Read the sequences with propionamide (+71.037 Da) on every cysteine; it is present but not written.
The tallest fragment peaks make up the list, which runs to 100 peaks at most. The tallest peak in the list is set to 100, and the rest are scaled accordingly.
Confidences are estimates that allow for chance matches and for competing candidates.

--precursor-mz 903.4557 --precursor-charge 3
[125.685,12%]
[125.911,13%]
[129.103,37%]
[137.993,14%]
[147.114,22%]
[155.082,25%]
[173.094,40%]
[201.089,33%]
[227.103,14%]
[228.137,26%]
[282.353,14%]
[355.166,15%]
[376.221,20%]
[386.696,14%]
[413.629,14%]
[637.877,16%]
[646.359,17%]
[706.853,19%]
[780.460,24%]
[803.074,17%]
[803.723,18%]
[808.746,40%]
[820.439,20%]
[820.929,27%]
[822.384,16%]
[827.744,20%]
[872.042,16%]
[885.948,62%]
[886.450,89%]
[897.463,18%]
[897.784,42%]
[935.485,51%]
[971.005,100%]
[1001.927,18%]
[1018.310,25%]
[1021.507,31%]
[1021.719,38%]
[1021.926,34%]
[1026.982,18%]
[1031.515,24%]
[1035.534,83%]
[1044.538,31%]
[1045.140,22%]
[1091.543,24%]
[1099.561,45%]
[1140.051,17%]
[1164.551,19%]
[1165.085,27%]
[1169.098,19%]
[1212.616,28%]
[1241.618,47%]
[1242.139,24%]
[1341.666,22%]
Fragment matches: 147.114 -> y1, 376.221 -> y4, 1212.616 -> y10, 1341.666 -> y11, 706.853 -> y12(2+), 820.439 -> y14(2+), 885.948 -> y15(2+), 935.485 -> y16(2+), 971.005 -> y17(2+), 1035.534 -> y18(2+), 1099.561 -> y19(2+), 827.744 -> y22(3+), 228.137 -> b2, 129.103 -> y1-H2O, 822.384 -> b8-NH3, 897.463 -> p-H2O(3+), 897.784 -> p-NH3(3+), 355.166 -> int. PEQ, 886.450 -> y15(2+) M+1
Putative IDs:
1. LNGPEQEAVMNLAEEYRQFISAAK	0.99
Elemental formula: C118H186N32O39S

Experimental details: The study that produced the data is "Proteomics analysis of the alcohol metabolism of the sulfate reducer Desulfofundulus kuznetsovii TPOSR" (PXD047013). Sample source (organism): Desulfofundulus sp. TPOSR. The sample: strain: TPOSR (DSM 110707); genome: GCF_011393055.1; material: cells; treatment: lactate (20 mM) as electron donor; time: mid-exponential phase. Proteins were digested with trypsin. Instrument = Orbitrap Exploris 480; fragmentation = HCD.